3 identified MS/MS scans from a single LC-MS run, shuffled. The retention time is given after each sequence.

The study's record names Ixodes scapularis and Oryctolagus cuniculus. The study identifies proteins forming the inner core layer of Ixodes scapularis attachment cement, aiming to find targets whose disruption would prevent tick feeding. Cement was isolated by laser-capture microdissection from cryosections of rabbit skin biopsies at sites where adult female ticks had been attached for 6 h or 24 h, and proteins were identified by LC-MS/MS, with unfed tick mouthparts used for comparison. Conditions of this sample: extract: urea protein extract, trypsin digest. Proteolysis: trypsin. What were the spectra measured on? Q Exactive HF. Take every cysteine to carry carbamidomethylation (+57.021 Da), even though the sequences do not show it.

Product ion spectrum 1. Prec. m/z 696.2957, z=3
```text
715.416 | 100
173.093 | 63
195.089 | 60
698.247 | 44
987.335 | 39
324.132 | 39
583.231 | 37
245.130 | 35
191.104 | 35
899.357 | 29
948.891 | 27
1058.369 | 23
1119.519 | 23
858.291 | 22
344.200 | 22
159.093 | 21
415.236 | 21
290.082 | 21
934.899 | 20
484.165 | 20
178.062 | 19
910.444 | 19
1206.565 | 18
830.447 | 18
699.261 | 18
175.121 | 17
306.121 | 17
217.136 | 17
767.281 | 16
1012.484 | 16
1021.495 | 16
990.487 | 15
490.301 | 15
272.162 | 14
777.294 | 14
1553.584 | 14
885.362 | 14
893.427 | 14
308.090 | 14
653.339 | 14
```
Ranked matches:
- GHECVDCEAQETHPFVAT [99%]
Matched peaks: 173.093 is y(2)-H2O, 191.104 is y(2), 195.089 is b(2), 217.136 is internal-PF-CO, 245.130 is internal-PF, 272.162 is y(3)-H2O, 290.082 is internal-EC, 306.121 is b(3)-H2O, 324.132 is b(3), 344.200 is internal-PFV, 415.236 is internal-PFVA, 484.165 is b(4), 583.231 is b(5), 653.339 is y(6)-H2O, 777.294 is b(13)^2+, 858.291 is b(7), 899.357 is b(15)^2+, 948.891 is b(16)^2+, 987.335 is b(8), 1012.484 is y(9)-NH3, 1058.369 is b(9), 1553.584 is b(13)
Retention time: 62.6 min

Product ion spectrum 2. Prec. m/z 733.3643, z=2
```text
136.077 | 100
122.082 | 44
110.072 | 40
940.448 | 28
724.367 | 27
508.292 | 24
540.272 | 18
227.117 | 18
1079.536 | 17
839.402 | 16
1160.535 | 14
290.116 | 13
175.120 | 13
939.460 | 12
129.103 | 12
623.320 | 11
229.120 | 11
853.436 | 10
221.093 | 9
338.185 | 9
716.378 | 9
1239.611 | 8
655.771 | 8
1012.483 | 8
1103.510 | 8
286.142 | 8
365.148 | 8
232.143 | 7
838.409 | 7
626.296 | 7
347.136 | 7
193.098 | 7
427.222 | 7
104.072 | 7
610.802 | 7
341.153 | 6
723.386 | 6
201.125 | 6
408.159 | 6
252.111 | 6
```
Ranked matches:
- LDGTPEHYVINHA [99%]
Matched peaks: 110.072 is imm H, 136.077 is imm Y, 201.125 is a(2), 227.117 is y(2), 229.120 is b(2), 252.111 is internal-NH, 286.142 is b(3), 427.222 is y(7)^2+, 540.272 is y(9)^2+, 626.296 is internal-PEHYV, 716.378 is y(6), 853.436 is y(7), 1012.483 is b(9), 1079.536 is y(9), 1239.611 is b(11)
Retention time: 64.2 min

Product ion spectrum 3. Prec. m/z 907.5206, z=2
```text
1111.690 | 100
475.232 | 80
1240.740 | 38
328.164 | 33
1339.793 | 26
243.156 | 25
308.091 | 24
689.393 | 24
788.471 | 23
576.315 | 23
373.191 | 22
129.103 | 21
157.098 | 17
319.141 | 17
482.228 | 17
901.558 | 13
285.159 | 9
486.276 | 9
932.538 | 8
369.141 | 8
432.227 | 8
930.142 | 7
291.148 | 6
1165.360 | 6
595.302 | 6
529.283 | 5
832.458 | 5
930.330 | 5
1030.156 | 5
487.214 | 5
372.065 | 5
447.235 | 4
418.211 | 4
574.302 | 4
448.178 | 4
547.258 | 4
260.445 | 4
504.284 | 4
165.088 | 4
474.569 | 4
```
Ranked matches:
- (+43.01)-IGNFVEPIIVISNSLR [90%]
Matched peaks: 129.103 is a(1), 157.098 is b(1), 319.141 is internal-GNF, 328.164 is b(3), 418.211 is internal-GNFV, 447.235 is a(4), 475.232 is b(4), 574.302 is b(5), 576.315 is y(5), 689.393 is y(6), 788.471 is y(7), 901.558 is y(8), 1111.690 is y(10), 1240.740 is y(11), 1339.793 is y(12)
Retention time: 146.7 min